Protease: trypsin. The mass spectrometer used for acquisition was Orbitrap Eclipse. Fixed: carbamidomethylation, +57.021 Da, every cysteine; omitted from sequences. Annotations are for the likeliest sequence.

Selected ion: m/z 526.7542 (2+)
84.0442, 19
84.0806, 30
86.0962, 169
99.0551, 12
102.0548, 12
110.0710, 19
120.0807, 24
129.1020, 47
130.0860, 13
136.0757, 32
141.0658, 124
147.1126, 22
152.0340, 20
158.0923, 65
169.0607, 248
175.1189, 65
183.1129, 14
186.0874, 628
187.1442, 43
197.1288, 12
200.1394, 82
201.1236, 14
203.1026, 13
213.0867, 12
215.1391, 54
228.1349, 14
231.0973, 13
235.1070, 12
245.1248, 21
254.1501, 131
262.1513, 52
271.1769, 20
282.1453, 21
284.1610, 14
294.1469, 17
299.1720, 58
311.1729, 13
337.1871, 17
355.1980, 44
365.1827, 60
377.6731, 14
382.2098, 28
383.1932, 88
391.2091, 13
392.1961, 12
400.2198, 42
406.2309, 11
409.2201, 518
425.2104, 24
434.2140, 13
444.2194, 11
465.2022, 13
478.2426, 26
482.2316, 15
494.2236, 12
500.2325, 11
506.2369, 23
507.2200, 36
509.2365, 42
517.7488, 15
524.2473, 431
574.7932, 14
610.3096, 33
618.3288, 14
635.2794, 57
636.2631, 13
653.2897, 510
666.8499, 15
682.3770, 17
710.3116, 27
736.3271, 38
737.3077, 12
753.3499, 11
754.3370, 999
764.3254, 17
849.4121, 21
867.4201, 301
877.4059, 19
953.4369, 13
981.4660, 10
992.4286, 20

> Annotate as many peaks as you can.
84.04: immonium E-H2O
86.10: immonium L/I
102.05: immonium E
120.08: immonium F
158.09: a2+
169.06: b2-NH3+
175.12: y1+
186.09: b2+
187.14: int IT-CO
197.13: int IT-H2O
200.14: int NI-CO
203.10: int TE-CO
213.09: int TE-H2O
215.14: int IT
228.13: int NI
231.10: int TE
235.11: int FS
245.12: y2-NH3+
262.15: y2+
271.18: a3+
282.15: b3-NH3+
299.17: b3+
377.67: y6++
382.21: b4-H2O+
383.19: b4-NH3+
391.21: y3-H2O+
392.20: y3-NH3+
400.22: b4+
409.22: y3+
425.21: y7-H2O++
434.21: y7++
482.23: y8-H2O++
506.24: y4-H2O+
507.22: y4-NH3+
517.75: precursor-H2O++
524.25: y4+
635.28: y5-H2O+
636.26: y5-NH3+
653.29: y5+
736.33: y6-H2O+
737.31: y6-NH3+
754.34: y6+
849.41: y7-H2O+
867.42: y7+
981.47: y8+

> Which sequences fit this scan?
ANITEN[Deamidated]FSR
Estimated confidence: 0.99

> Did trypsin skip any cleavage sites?
None present.

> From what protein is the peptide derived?
Protein TOC75, chloroplastic (TOC75, Q43715, Pisum sativum), residues 558 to 566 (not unique: other genes encoding it, 1).

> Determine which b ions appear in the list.
b2, b3 and b4.